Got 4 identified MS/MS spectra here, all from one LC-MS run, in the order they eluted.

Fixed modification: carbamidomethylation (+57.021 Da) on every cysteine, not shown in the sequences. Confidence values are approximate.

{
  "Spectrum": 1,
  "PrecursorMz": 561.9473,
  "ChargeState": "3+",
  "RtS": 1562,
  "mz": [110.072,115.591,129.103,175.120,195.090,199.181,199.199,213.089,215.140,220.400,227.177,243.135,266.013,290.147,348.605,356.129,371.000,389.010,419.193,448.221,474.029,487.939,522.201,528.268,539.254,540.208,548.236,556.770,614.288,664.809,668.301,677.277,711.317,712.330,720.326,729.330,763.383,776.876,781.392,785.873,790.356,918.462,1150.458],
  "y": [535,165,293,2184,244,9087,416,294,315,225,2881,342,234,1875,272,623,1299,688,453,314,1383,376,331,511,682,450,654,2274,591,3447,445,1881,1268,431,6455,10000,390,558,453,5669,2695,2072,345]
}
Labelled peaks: 175.12 y1; 290.15 y2; 419.19 y3; 548.24 y4; 677.28 y5; 790.36 y6; 918.46 y7; 528.27 y8++; 556.77 y9++; 614.29 y10++; 664.81 y11++; 729.33 y12++; 785.87 y13++; 227.18 b2; 720.33 y12-H2O++; 776.88 y13-H2O++; 199.18 a2; 195.09 int GH; 215.14 int IE-CO; 243.14 int IE; 110.07 imm. H
Matches: {"IIETN(deam)GHKIEEEDR": "confident"}
Elemental formula: C70H114N20O28
Neutral mass: 1682.820 Da

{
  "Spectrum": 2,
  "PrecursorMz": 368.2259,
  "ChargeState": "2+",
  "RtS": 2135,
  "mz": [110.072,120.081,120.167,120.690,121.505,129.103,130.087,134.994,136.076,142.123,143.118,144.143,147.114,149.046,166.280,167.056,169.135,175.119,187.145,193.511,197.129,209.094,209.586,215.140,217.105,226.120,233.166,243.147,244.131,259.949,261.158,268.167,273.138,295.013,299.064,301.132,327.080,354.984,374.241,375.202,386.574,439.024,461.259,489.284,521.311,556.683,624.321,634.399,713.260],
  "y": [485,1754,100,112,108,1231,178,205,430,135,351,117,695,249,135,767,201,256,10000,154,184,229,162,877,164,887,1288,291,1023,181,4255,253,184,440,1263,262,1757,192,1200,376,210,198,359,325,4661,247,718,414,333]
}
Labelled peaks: 147.11 y1; 261.16 y2; 374.24 y3; 521.31 y4; 634.40 y5; 215.14 b2; 129.10 y1-H2O; 130.09 y1-NH3; 243.15 y2-H2O; 244.13 y2-NH3; 197.13 b2-H2O; 187.15 a2; 120.08 imm. F
Matches: {"TIFLNK": "probable", "TLFLNK": "unlikely"}
Elemental formula: C35H58N8O9
Neutral mass: 734.437 Da

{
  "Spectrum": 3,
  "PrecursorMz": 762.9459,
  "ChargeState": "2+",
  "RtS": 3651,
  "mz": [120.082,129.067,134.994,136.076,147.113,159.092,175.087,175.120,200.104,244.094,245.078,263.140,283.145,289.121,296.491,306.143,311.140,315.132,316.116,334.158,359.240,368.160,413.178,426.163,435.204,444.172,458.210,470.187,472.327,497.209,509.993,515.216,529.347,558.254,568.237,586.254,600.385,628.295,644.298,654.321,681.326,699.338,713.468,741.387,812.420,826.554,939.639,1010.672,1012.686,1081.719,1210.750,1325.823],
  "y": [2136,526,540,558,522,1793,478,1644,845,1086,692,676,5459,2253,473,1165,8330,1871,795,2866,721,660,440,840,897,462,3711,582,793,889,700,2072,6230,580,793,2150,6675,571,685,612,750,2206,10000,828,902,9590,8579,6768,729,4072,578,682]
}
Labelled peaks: 175.12 y1; 359.24 y3; 472.33 y4; 529.35 y5; 600.39 y6; 713.47 y7; 826.55 y8; 939.64 y9; 1010.67 y10; 1081.72 y11; 1210.75 y12; 129.07 b2; 200.10 b3; 315.13 b4; 444.17 b5; 515.22 b6; 586.25 b7; 699.34 b8; 812.42 b9; 426.16 b5-H2O; 497.21 b6-H2O; 568.24 b7-H2O; 681.33 b8-H2O; 558.25 a7; 244.09 int GAD; 245.08 int DE; 316.12 int ADE
Matches: {"AGADEAALLLAGLALR": "confident"}
Elemental formula: C67H117N19O21
Neutral mass: 1523.877 Da

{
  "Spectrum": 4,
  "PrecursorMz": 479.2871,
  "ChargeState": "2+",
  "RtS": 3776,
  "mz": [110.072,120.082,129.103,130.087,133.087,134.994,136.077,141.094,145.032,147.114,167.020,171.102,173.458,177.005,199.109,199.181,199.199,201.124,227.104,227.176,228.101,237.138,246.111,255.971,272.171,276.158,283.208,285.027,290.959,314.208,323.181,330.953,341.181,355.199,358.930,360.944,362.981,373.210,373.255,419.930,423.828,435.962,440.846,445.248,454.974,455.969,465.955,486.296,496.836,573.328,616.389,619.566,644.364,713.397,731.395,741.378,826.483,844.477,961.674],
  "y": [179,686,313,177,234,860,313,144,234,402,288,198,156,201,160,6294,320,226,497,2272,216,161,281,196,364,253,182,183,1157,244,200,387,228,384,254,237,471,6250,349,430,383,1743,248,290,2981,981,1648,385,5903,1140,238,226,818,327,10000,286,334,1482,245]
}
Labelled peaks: 147.11 y1; 276.16 y2; 373.21 y3; 486.30 y4; 573.33 y5; 644.36 y6; 731.40 y7; 844.48 y8; 227.18 b2; 314.21 b3; 129.10 y1-H2O; 130.09 y1-NH3; 355.20 y3-H2O; 713.40 y7-H2O; 199.18 a2; 199.11 int PE-CO; 201.12 int LS; 227.10 int PE; 228.10 int SAS-H2O; 246.11 int SAS
Matches: {"ILSASLPEK": "confident"}
Elemental formula: C43H76N10O14
Neutral mass: 956.560 Da

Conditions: Biological source: Homo sapiens. Digestion protease: trypsin. Fragmentation technique: HCD.